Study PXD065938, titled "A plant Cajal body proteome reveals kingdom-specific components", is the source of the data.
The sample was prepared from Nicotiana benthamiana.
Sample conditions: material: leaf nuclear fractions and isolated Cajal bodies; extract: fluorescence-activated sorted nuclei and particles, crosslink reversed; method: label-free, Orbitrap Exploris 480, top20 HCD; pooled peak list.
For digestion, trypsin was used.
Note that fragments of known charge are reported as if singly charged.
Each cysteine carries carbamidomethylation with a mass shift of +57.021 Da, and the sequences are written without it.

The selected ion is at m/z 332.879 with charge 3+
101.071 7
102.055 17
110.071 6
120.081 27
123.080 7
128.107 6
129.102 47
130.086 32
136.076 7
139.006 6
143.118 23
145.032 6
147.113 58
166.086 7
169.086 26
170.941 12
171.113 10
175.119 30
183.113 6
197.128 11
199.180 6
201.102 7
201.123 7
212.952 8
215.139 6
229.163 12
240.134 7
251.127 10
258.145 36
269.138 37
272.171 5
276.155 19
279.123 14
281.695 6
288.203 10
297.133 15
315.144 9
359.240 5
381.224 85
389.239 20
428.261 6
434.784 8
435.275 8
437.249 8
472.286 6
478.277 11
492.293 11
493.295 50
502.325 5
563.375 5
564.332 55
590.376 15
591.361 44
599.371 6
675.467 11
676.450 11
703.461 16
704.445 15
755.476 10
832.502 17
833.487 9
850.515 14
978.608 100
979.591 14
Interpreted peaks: 147.113 is y1+; 276.155 is y2+; 389.239 is y3+; 502.325 is y4+; 599.371 is y5+; 755.476 is y6+; 434.784 is y7++; 850.515 is b7+; 129.102 is y1-H2O+; 130.086 is y1-NH3+; 258.145 is y2-H2O+; 381.224 is b3-NH3+; 478.277 is b4-NH3+; 590.376 is b5-H2O+; 591.361 is b5-NH3+; 703.461 is b6-H2O+; 704.445 is b6-NH3+; 832.502 is b7-H2O+; 833.487 is b7-NH3+; 101.071 is a1+; 102.055 is immonium E
Candidates:
1. QLRPLIEK, confident, 99%
Modified residues: none; Molecular formula: C45H81N13O12; Theoretical neutral mass: 995.6128 Da; Share of listed intensity explained: 43%; Bonds covered: 7 of 7; Neutral mass: 995.615 Da